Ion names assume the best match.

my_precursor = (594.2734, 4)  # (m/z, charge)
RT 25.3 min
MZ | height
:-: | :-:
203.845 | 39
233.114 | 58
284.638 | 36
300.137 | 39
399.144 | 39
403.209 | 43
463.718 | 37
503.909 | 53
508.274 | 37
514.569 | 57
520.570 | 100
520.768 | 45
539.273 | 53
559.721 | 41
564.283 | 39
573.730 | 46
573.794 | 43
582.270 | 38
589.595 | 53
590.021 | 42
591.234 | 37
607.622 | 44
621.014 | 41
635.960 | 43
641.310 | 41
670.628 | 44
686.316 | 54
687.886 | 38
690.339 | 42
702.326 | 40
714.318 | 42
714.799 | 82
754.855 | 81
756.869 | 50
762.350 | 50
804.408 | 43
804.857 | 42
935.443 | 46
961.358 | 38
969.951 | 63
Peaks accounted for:
ion	m/z
y8^2	520.768
y4	539.273
precursor-NH3^4	590.021
y12^2	754.855
Best match: GDTYAC(+57.02)VVMHEALHNHYTQK
Certainty: 0.60
Next best: other, 0.40
Neutral mass: 2373.064 Da

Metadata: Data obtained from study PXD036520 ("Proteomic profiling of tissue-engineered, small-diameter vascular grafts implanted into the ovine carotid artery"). Species sampled: Ovis aries. The proteins had been digested by trypsin. MS used: timsTOF Pro.